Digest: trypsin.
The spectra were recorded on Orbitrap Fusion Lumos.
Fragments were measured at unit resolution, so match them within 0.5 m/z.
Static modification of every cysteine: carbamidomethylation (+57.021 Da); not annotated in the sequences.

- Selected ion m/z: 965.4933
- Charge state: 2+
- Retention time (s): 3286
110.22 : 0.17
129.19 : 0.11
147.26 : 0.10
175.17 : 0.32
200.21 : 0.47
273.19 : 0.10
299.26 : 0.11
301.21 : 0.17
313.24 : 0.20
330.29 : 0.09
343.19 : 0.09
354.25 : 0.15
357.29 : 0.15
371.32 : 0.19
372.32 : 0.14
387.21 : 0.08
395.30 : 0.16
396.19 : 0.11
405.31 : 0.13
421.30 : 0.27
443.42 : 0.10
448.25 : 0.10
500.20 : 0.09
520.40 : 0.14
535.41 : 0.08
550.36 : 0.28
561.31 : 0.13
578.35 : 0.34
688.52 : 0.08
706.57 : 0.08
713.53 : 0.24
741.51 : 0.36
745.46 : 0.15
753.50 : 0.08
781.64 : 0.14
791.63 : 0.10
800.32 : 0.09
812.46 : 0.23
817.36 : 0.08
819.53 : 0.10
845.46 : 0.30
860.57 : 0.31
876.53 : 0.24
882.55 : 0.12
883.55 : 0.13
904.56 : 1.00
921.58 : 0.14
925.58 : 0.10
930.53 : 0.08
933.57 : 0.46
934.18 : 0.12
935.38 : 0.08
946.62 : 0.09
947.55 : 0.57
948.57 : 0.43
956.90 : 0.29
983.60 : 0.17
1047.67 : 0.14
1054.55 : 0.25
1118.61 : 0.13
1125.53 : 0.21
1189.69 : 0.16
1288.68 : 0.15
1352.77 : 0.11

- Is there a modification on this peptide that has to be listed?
  Yes, namely oxidation on M15.

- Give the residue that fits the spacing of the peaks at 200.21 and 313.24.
  The gap equals 113.03 and corresponds to leucine or isoleucine (L/I), which has a residue mass of 113.08.

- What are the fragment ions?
  y1+ = 175.17; y3+ = 421.30; y7+ = 845.46; y8+ = 946.62; y9+ = 1047.67; y10+ = 1118.61; y11+ = 1189.69; y12+ = 1352.77; y13++ = 745.46; b2+ = 200.21; b3+ = 313.24; b5+ = 578.35; b6+ = 741.51; b7+ = 812.46; b8+ = 883.55; b5-NH3+ = 561.31; a5+ = 550.36; imm(H) = 110.22

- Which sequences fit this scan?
  AQLQHYAATTPIVDM[+15.9949]VR [secure]

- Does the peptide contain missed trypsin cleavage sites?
  There are none.